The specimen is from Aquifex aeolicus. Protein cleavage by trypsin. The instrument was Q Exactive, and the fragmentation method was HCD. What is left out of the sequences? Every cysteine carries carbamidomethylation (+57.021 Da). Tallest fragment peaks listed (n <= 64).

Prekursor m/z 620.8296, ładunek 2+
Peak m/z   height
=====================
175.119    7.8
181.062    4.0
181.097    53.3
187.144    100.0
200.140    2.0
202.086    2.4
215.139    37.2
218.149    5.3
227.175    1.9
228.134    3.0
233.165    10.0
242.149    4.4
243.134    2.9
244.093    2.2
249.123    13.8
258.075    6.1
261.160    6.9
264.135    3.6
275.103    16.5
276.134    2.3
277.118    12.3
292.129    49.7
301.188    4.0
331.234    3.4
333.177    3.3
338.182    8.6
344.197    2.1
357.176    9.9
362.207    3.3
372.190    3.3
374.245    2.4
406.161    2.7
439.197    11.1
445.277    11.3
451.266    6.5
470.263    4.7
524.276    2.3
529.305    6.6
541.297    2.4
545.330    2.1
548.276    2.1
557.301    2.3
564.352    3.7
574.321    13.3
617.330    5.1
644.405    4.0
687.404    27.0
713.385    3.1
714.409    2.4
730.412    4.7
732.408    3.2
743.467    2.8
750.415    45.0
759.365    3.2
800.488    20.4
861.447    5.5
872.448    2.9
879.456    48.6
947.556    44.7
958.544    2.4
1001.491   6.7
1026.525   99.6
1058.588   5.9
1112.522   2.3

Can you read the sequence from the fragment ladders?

The neutral mass is 1239.645 Da for the 2+ precursor at m/z 620.8296.

Start at 19.018 (water plus a proton) and follow the y series from the C-terminus:
y1 175.119: +156.101 = R
y2 338.182: +163.063 = Y
y3 451.266: +113.084 = L/I
y4 564.352: +113.086 = L/I
y? 750.415: +186.063 = maybe W, or A + D, or E + G; order not shown
y? 879.456: +129.041 = E
y? 1026.525: +147.069 = F
Subtracting the last y ion from MH+: 214.13 = maybe L/I + T; order not shown

The b series is read from the N-terminus and starts from a proton (1.007):
b2 215.139: +214.132 = maybe L/I + T; order not shown
b3 362.207: +147.068 = F

Sequence with mass gaps: (214.132 Da)FE(186.063 Da)LLYR. L = Leu or Ile.

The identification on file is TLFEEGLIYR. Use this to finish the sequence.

TL weighs 214.132, for the gap of 214.132.
EG weighs 186.064, for the gap of 186.063.
Its calculated mass is 1239.650 Da, and the precursor gives 1239.645.

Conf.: 99%
Peak annotations:
m/z 187.144: a2
m/z 1026.525: y8
m/z 879.456: y7
m/z 750.415: y6
m/z 215.139: b2
m/z 249.123: FE-CO internal
m/z 277.118: FE internal
m/z 233.165: LF-CO internal
m/z 338.182: y2
m/z 175.119: y1
m/z 261.160: LF internal
m/z 451.266: y3
m/z 861.447: y7-H2O
m/z 564.352: y4
m/z 362.207: b3
m/z 732.408: y6-H2O
m/z 406.161: FEE internal
m/z 344.197: b3-H2O
m/z 227.175: LI internal
Likely interfering peptide: YQFIIENLAK/2 at m/z 619.84, with y2 218.149, b2 292.129, y3 331.234, b3 439.197, y4 445.277, y5 574.321, y6 687.404, y7 800.488, y8 947.556